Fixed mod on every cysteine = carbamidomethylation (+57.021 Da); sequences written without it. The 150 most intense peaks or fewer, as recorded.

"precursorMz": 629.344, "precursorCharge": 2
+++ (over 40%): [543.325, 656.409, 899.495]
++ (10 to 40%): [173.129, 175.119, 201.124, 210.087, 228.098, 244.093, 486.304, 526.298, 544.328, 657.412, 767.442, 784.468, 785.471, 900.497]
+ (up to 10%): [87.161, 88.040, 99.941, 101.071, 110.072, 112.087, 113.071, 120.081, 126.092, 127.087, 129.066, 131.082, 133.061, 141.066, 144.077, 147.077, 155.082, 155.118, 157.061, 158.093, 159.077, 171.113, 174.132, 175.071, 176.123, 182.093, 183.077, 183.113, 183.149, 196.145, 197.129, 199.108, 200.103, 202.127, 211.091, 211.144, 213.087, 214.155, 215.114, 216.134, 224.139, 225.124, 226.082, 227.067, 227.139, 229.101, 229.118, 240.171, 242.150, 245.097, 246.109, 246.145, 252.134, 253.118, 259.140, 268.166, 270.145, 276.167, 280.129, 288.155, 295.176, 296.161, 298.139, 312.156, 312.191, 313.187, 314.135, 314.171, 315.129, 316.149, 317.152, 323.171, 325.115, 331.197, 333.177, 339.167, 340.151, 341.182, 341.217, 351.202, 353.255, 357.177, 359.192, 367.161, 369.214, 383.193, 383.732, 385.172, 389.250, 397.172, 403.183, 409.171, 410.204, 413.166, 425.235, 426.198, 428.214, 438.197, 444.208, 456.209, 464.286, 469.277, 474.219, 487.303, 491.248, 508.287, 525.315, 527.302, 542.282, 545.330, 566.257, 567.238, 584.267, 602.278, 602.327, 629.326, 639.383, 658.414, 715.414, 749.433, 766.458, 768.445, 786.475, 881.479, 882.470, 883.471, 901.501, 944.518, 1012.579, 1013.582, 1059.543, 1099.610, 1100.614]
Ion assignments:
359.192  y3
474.219  y4
216.134  b2
784.468  b7
899.495  b8
227.139  y2-NH3
341.182  y3-H2O
456.209  y4-H2O
199.108  b2-NH3
312.191  b3-NH3
766.458  b7-H2O
767.442  b7-NH3
383.732  b7-H2O(2+)
881.479  b8-H2O
882.470  b8-NH3
88.040  immonium D
112.087  immonium R-NH3
768.445  b7-NH3 isotope
785.471  b7 isotope
786.475  b7 2nd isotope
883.471  b8-NH3 isotope
900.497  b8 isotope
901.501  b8 2nd isotope
Top hit: SKIERLGDDPK (low, 40%) / SKIELRGDDPK (very low, 15%)
The peaks leave doubt about the order of one residue pair.
Observed mass: 1256.673 Da

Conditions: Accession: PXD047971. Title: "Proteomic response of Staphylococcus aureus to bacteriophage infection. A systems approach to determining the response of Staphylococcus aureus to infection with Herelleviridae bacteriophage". Sample origin: Staphylococcus aureus. Experimental condition: strain: SA191REV (sequence type 239); material: cells; medium: LB. The protease used was trypsin. Run on Q Exactive HF.